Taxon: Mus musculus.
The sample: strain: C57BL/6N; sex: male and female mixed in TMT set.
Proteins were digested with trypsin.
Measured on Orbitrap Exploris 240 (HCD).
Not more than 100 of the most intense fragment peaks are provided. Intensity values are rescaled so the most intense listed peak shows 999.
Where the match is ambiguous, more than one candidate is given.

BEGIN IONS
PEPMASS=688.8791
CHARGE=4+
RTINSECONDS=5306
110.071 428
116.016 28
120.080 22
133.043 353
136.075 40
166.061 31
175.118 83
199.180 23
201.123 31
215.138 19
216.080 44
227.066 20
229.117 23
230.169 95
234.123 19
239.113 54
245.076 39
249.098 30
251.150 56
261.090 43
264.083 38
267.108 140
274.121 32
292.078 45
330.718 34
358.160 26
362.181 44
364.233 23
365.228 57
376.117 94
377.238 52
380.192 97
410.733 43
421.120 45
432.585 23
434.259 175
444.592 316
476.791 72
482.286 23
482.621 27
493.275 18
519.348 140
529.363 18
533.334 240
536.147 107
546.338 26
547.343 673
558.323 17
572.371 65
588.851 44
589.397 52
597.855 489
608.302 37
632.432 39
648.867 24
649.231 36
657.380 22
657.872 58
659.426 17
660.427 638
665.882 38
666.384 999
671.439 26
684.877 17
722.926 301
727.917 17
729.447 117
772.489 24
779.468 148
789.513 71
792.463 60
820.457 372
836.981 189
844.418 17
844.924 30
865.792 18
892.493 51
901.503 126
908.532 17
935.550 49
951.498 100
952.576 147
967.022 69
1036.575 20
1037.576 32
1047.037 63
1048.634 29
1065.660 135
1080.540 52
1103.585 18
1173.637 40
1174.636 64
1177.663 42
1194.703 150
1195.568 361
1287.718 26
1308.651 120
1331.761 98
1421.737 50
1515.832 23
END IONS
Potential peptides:
#1 [+229.1629]-FGIIC[+57.0215]MEDLIHEIYTVGK[+229.1629]R - 99%
Monoisotopic mass: 2751.4858 Da; Intensity explained: 90%; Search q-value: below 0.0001; Protein match: Large ribosomal subunit protein uL30 (Rpl7, P14148); Position in protein: 204-222; Order taken from the database: T15-V16, G17-K18
Annotation: 110.071 Imm-H | 120.080 Imm-F | 133.043 Imm-C(cam) | 136.075 Imm-Y | 175.118 y1 | 201.123 internal TV | 227.066 internal ED-H2O | 229.117 internal DL | 230.169 tag ion | 239.113 internal HE-CO | 245.076 internal ED | 249.098 internal HE-H2O | 251.150 internal IH | 261.090 internal ME | 264.083 internal C[+57.0215]M-CO | 267.108 internal HE | 274.121 internal IC[+57.0215] | 292.078 internal C[+57.0215]M | 358.160 internal EDL | 362.181 internal IHE-H2O | 364.233 internal LIH | 376.117 internal MED | 377.238 b1 | 380.192 internal IHE | 421.120 internal C[+57.0215]ME | 434.259 b2 | 444.592 y9^3+ | 476.791 y6^2+ | 482.286 y10^3+ | 482.621 y10^3+ isotope | 493.275 internal LIHE | 519.348 a3 | 533.334 y7^2+ | 536.147 internal C[+57.0215]MED | 547.343 b3 | 558.323 y12^3+ | 572.371 y3-NH3 | 588.851 y8-H2O^2+ | 589.397 y3 | 597.855 y8^2+ | 632.432 a4 | 657.380 y9-H2O^2+ | 657.872 y9-NH3^2+ | 660.427 b4 | 666.384 y9^2+ | 671.439 y4-NH3 | 722.926 y10^2+ | 772.489 y5-NH3 | 779.468 y11^2+ | 789.513 y5 | 792.463 a5 | 820.457 b5 | 836.981 y12^2+ | 844.418 b12^2+ | 844.924 b12^2+ isotope | 892.493 y13-H2O^2+ | 901.503 y13^2+ | 935.550 y6-NH3 | 951.498 b6 | 952.576 y6 | 967.022 y14^2+ | 1047.037 y15^2+ | 1048.634 y7-NH3 | 1065.660 y7 | 1080.540 b7 | 1103.585 y16^2+ | 1194.703 y8 | 1195.568 b8 | 1308.651 b9 | 1331.761 y9 | 1421.737 b10